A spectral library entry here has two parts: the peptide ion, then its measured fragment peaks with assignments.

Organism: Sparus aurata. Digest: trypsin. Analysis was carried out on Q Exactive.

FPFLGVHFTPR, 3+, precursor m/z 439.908
93.045:13 | 93.070:21 | 103.054:58 | 103.841:16 | 110.071:314 (imm H) |
110.561:16 | 115.917:14 | 120.081:1000 (imm F) | 123.589:12 | 124.560:13 |
129.102:21 | 147.188:12 | 165.305:13 | 171.075:15 | 175.119:33 (y1) |
176.171:13 | 182.990:12 | 184.471:13 | 195.674:12 | 209.139:18 |
217.133:302 (a2) | 233.164:121 (internal-FL-CO) | 245.128:159 (b2) | 253.672:15 | 255.144:50 (y2-NH3) |
257.139:17 (internal-HF-CO) | 261.159:47 (internal-FL) | 272.172:76 (y2) | 276.145:15 | 285.134:28 (internal-HF) |
294.155:45 (internal-GVH) | 318.181:71 (internal-FLG) | 326.184:30 | 329.176:243 (y5 2+) | 329.193:30 |
358.211:23 (internal-PFL) | 373.218:82 (y3) | 378.710:24 (y6 2+) | 379.244:32 | 389.253:19 |
390.885:36 (y10 3+) | 407.219:91 (y7 2+) | 415.233:41 (internal-PFLG) | 463.762:137 (y8 2+) | 476.261:37 |
502.275:58 (y4-H2O) | 514.301:24 (internal-PFLGV) | 520.286:295 (y4) | 526.311:22 | 528.290:17 (y9-H2O 2+) |
537.296:128 (y9 2+) | 554.307:22 | 586.325:15 | 613.317:16 | 623.356:15 |
657.346:234 (y5) | 769.403:20 | 786.207:22 | 813.436:216 (y7) | 861.073:15 |
926.517:85 (y8) | 1004.474:15 | 1073.590:17 (y9) | 1243.856:15
How sure: firm, 99%

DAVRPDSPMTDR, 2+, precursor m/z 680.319
110.069:47 | 110.072:549 | 112.087:62 (imm R-NH3) | 115.087:47 | 129.102:117 |
130.086:102 | 138.066:97 | 144.402:57 | 147.112:185 | 149.368:40 |
156.593:49 | 158.092:81 (y1-NH3) | 164.118:74 | 173.128:66 | 175.112:50 |
175.119:605 (y1) | 187.071:95 (b2) | 192.525:45 | 195.991:46 | 201.123:52 |
209.130:61 | 209.140:1000 | 216.133:48 | 223.504:49 | 225.042:66 |
234.145:197 | 237.134:723 | 239.095:56 | 239.150:97 | 251.149:56 |
255.373:42 | 273.118:54 (y2-NH3) | 276.145:94 | 283.035:70 | 286.138:59 (b3) |
347.228:80 | 374.116:43 | 375.207:42 | 442.240:77 (b4) | 539.292:92 (b5) |
563.326:56 | 592.327:56 | 619.282:120 (y5) | 622.756:57 | 622.805:443 (y11 2+) |
649.593:46 | 654.320:529 (b6) | 658.306:63 | 662.395:54 | 671.306:61 (precursor-H2O 2+) |
671.355:56 | 671.804:113 (precursor-NH3 2+) | 706.318:528 (y6) | 741.345:108 (b7) | 786.248:46 |
822.413:133 | 901.367:49 (y8-NH3) | 918.396:366 (y8) | 969.441:60 (b9) | 1070.489:61 (b10) |
1123.583:514 | 1185.523:194 (b11) | 1186.508:169 | 1222.643:108
How sure: firm, 99%